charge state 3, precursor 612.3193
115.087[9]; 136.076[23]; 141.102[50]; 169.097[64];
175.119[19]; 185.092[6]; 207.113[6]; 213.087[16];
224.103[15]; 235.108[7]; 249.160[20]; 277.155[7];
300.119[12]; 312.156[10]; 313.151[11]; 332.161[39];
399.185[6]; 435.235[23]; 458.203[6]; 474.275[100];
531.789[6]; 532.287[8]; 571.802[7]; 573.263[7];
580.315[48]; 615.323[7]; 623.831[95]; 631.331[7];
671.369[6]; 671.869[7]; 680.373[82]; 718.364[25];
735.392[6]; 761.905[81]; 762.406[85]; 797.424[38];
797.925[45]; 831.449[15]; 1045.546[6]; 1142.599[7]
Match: GSPAYISPDVLSGRPYR (0.99)
Theoretical neutral mass: 1833.9373 Da; Precursor error: -0.7 ppm; Bond coverage: 10 of 16; Protein match: Serine/threonine-protein kinase 40 (STK40, Q8N2I9); Protein positions: 235-251; Order not shown by the fragments: G1-P3, V10-L11, S12-R14, P15-Y16
What each peak is: 136.076 -> Y immonium, 141.102 -> internal PA-CO, 169.097 -> internal PA, 175.119 -> y1, 185.092 -> internal SP, 207.113 -> internal AY-CO, 213.087 -> internal PD, 224.103 -> b3-H2O, 235.108 -> internal AY, 249.160 -> internal YI-CO, 277.155 -> internal YI, 300.119 -> internal SPD, 312.156 -> internal PDV, 313.151 -> b4, 332.161 -> internal PAY, 399.185 -> internal SPDV, 435.235 -> y3, 458.203 -> b5-H2O, 474.275 -> y8++, 531.789 -> y9++, 532.287 -> y9++ isotope, 571.802 -> y10-NH3++, 580.315 -> y10++, 615.323 -> y11-NH3++, 623.831 -> y11++, 631.331 -> y5-NH3, 671.369 -> y12-H2O++, 671.869 -> y12-H2O++ isotope, 680.373 -> y12++, 718.364 -> y6-NH3, 735.392 -> y6, 761.905 -> y13++, 762.406 -> y13++ isotope, 797.424 -> y14++, 797.925 -> y14++ isotope, 831.449 -> y7-NH3, 1045.546 -> y9-NH3, 1142.599 -> y10-NH3

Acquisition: Organism: Homo sapiens. The peptides come from proteins digested with trypsin. For these spectra the fragmentation method was HCD.